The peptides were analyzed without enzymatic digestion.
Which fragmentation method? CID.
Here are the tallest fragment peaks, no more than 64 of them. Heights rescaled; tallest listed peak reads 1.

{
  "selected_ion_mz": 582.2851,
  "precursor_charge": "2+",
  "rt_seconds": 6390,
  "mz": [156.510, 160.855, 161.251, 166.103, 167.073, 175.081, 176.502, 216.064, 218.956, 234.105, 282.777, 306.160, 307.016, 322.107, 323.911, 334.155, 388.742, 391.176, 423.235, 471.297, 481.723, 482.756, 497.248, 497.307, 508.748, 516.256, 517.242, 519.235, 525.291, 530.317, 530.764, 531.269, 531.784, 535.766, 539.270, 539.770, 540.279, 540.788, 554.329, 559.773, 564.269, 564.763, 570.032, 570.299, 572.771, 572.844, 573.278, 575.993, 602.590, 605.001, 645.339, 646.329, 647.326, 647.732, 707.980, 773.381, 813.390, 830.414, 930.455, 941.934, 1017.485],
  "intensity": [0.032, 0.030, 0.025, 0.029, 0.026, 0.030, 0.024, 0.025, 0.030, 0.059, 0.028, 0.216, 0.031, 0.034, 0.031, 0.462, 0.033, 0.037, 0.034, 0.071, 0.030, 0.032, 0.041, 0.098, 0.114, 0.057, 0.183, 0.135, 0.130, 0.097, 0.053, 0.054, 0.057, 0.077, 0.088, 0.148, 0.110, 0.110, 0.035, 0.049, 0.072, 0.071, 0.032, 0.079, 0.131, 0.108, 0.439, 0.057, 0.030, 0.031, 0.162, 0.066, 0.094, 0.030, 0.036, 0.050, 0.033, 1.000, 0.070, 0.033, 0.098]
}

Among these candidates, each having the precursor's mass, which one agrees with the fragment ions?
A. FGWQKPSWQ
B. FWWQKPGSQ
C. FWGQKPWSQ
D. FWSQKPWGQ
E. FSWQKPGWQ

Candidate C, FWGQKPWSQ.

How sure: 99%
Labelled peaks:
y(7)+	830.414
b(2)+	334.155
precursor-H2O++	573.278
a(2)+	306.160
y(4)+	517.242
y(5)+	645.339
b(4)+	519.235
y(8)++	508.748
b(8)+	1017.485
b(5)+	647.326
b(7)+	930.455
y(2)+	234.105
y(6)+	773.381
b(3)+	391.176
y(7)-NH3+	813.390